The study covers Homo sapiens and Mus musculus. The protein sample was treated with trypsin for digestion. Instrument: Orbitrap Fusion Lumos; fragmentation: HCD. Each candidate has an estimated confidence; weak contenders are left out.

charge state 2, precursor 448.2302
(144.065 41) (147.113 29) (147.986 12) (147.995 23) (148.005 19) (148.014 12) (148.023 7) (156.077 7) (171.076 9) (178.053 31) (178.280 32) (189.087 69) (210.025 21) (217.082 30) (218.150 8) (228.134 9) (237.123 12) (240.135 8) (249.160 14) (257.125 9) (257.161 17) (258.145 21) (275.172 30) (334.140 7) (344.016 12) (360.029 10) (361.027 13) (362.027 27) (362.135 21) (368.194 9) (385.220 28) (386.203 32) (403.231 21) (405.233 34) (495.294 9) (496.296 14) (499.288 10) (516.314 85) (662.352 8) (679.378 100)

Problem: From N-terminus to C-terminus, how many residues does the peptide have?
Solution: 7 amino acid residues.

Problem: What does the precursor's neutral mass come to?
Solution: The m/z less the proton mass (1.00728), all multiplied by 2, is 894.446 Da.

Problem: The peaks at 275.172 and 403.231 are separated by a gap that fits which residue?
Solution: Peak-to-peak difference 128.059; matches glutamine (Q), residue mass 128.059.

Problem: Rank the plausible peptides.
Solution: DTYLQQK
Certainty: 98%
Also possible: none found

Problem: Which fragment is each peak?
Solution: 147.11 = y1 | 275.17 = y2 | 403.23 = y3 | 516.31 = y4 | 679.38 = y5 | 217.08 = b2 | 257.16 = y2-H2O | 258.15 = y2-NH3 | 385.22 = y3-H2O | 386.20 = y3-NH3 | 499.29 = y4-NH3 | 662.35 = y5-NH3 | 362.14 = b3-H2O | 189.09 = a2 | 257.13 = internal QQ

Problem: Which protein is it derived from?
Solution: Katanin p60 ATPase-containing subunit A1 (KATNA1, O75449, Homo sapiens), residues 45 to 51.

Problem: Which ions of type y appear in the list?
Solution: y1, y2, y3, y4 and y5.

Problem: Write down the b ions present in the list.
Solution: b2.

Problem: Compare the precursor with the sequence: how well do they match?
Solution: The theoretical value, m/z 448.2296, yields a relative error of +1.3 ppm.